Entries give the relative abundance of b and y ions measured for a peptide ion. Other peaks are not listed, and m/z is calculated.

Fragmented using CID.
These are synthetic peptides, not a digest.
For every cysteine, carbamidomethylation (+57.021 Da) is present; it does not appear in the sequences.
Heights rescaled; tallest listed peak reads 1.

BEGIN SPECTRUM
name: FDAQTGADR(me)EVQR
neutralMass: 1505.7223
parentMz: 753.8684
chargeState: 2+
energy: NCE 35
263.103 (0.010) "b2+"
402.246 (0.040) "y3+"
472.749 (0.010) "y8++"
523.273 (0.020) "y9++"
531.289 (0.020) "y4+"
622.821 (1.000) "y11++"
701.405 (0.090) "y5+"
806.332 (0.020) "b8+"
1105.491 (0.030) "b10+"
1204.559 (0.010) "b11+"
1332.618 (0.030) "b12+"
END SPECTRUM

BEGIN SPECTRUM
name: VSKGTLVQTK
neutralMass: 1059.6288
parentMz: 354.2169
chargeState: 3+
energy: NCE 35
147.113 (0.070) "y1+"
186.616 (0.023) "b4++"
187.108 (0.047) "b2+"
188.613 (0.023) "y3++"
238.147 (0.093) "y4++"
248.160 (0.058) "y2+"
293.682 (0.093) "b6++"
294.689 (0.070) "y5++"
315.203 (0.035) "b3+"
343.216 (0.186) "b7++"
345.213 (0.151) "y6++"
372.224 (0.035) "b4+"
373.724 (0.116) "y7++"
376.219 (0.233) "y3+"
407.245 (0.023) "b8++"
437.771 (0.209) "y8++"
457.769 (0.116) "b9++"
473.272 (0.163) "b5+"
475.287 (0.349) "y4+"
481.287 (1.000) "y9++"
586.356 (0.186) "b6+"
588.372 (0.035) "y5+"
746.441 (0.023) "y7+"
END SPECTRUM